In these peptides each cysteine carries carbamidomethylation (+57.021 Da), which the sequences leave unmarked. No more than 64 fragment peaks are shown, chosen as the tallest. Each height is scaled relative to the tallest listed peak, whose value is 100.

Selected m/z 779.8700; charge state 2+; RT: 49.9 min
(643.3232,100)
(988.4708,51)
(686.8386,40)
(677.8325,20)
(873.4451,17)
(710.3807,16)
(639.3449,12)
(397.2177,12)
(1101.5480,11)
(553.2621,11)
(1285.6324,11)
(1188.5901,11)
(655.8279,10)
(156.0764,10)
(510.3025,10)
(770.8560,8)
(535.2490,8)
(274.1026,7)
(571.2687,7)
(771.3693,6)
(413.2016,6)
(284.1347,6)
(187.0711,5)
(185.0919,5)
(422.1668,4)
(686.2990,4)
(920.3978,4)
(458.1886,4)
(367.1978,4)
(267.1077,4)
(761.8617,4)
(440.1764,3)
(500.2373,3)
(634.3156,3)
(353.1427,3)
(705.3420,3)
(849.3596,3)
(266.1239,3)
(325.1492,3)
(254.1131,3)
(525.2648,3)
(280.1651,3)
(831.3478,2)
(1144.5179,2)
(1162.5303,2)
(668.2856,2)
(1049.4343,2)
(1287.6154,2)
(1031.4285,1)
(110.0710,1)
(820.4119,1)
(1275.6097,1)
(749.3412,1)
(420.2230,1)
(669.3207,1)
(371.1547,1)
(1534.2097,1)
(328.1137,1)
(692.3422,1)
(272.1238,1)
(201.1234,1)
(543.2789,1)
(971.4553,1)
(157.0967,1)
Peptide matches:
1) ADSPSIDYAELLQH | confident, 99%
Modified residues: none; Error: -3.6 ppm; Cleavages seen: 12 of 13; Source protein: Protein VAC14 homolog (VAC14, Q08AM6); Position in protein: 741-754; Species: Homo sapiens; Order taken from the database: A1-D2
Peak annotations: 643.3232 -> y11++, 988.4708 -> y8, 686.8386 -> y12++, 677.8325 -> y12-H2O++, 873.4451 -> y7, 710.3807 -> y6, 639.3449 -> y5, 397.2177 -> y3, 1101.5480 -> y9, 553.2621 -> b6-H2O, 1285.6324 -> y11, 1188.5901 -> y10, 156.0764 -> y1, 510.3025 -> y4, 274.1026 -> b3, 571.2687 -> b6, 413.2016 -> int(PSID), 284.1347 -> y2, 187.0711 -> b2, 185.0919 -> int(SP), 686.2990 -> b7, 920.3978 -> b9, 458.1886 -> b5, 267.1077 -> y2-NH3, 440.1764 -> b5-H2O, 634.3156 -> y11-H2O++, 353.1427 -> b4-H2O, 849.3596 -> b8, 266.1239 -> y2-H2O, 254.1131 -> int(SPS-H2O), 831.3478 -> b8-H2O, 1144.5179 -> b11-H2O, 1162.5303 -> b11, 668.2856 -> b7-H2O, 1049.4343 -> b10, 1031.4285 -> b10-H2O, 110.0710 -> H immonium, 1275.6097 -> b12, 371.1547 -> b4, 272.1238 -> int(SPS), 201.1234 -> int(SI), 543.2789 -> a6, 157.0967 -> int(SP-CO)

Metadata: Organism: Homo sapiens. Fragment ions were generated by HCD.